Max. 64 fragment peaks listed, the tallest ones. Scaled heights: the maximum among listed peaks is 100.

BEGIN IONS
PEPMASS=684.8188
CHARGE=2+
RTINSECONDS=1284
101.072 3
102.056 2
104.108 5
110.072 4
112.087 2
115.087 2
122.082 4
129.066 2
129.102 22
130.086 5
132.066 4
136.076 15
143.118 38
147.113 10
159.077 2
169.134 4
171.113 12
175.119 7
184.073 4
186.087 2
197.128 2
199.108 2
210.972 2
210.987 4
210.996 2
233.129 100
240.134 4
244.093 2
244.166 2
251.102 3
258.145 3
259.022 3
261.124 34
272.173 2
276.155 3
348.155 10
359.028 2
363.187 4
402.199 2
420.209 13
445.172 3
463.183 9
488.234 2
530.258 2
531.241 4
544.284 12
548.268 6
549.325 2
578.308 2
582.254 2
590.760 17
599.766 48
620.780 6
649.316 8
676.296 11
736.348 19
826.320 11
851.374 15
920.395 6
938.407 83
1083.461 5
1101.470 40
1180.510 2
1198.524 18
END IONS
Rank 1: AVPYSDSTQGSEK (0.99)
Explained intensity: 84%
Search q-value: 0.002
Measured neutral mass: 1367.623 Da
Order taken from the database: A1-V2
Assigned peaks: 101.072 [immonium Q]; 102.056 [immonium E]; 129.102 [y1-H2O]; 130.086 [y1-NH3]; 136.076 [immonium Y]; 143.118 [a2]; 147.113 [y1]; 169.134 [VP-CO internal]; 171.113 [b2]; 186.087 [QG internal]; 197.128 [VP internal]; 233.129 [PY-CO internal]; 251.102 [YS internal]; 258.145 [y2-H2O]; 261.124 [PY internal]; 276.155 [y2]; 348.155 [PYS internal]; 363.187 [y3]; 402.199 [y4-H2O]; 420.209 [y4]; 463.183 [PYSD internal]; 530.258 [y5-H2O]; 531.241 [y5-NH3]; 548.268 [y5]; 590.760 [y11-H2O^2]; 599.766 [y11^2]; 649.316 [y6]; 736.348 [y7]; 851.374 [y8]; 920.395 [y9-H2O]; 938.407 [y9]; 1083.461 [y10-H2O]; 1101.470 [y10]; 1180.510 [y11-H2O]; 1198.524 [y11]

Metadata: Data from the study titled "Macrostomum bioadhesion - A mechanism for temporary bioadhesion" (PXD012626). The biological material was derived from Macrostomum lignano. Recorded for this sample: strain: DV1. The proteins were cleaved with trypsin. For these measurements the instrument was Q Exactive and fragmentation was done by HCD.